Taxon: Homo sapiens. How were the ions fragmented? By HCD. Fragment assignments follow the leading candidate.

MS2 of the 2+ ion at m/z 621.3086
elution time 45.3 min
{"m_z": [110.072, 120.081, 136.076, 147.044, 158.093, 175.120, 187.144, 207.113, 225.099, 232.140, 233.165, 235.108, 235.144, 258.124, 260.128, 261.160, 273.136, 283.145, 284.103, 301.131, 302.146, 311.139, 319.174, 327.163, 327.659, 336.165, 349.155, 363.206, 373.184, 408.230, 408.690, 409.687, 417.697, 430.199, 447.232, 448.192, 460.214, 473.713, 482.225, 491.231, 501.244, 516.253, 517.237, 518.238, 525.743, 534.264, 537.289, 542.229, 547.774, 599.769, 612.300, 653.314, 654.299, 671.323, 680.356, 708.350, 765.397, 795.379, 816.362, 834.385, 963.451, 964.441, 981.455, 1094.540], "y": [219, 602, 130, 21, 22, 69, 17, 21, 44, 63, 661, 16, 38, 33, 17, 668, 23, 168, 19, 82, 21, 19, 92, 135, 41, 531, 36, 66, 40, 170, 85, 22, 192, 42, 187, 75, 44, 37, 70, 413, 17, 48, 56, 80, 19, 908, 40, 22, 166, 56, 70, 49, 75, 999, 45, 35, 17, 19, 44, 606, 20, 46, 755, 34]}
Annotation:
175.120	y1 +R
232.140	y2 +G
319.174	y3 +S
447.232	y4 +Q
534.264	y5 +S
671.323	y6 +H
336.165	y6 2+
834.385	y7 +Y
417.697	y7 2+
981.455	y8 +F
491.231	y8 2+
1094.540	y9 +L
547.774	y9 2+
261.160	b2 +FL
408.230	b3 +F
708.350	b5 +YH
795.379	b6 +S
158.093	y1-NH3
302.146	y3-NH3
516.253	y5-H2O
517.237	y5-NH3
653.314	y6-H2O
654.299	y6-NH3
327.163	y6-H2O 2+
408.690	y7-H2O 2+
963.451	y8-H2O
482.225	y8-H2O 2+
525.743	b9-NH3 2+
233.165	a2
680.356	a5
612.300	prec-H2O 2+
225.099	internal HS
273.136	internal YH-CO
283.145	internal FY-CO
301.131	internal YH
311.139	internal FY
110.072	immonium H
120.081	immonium F
136.076	immonium Y
Peptide candidates:
1) FLFYHSQSGR: 99%
Elemental formula: C58H80N16O15 | Explained intensity: 90% | Backbone bonds with an ion: 9 of 9 | Protein match: Interleukin-36 alpha (IL36A, Q9UHA7) | Residues: 105-114 | Neutral mass: 1240.603 Da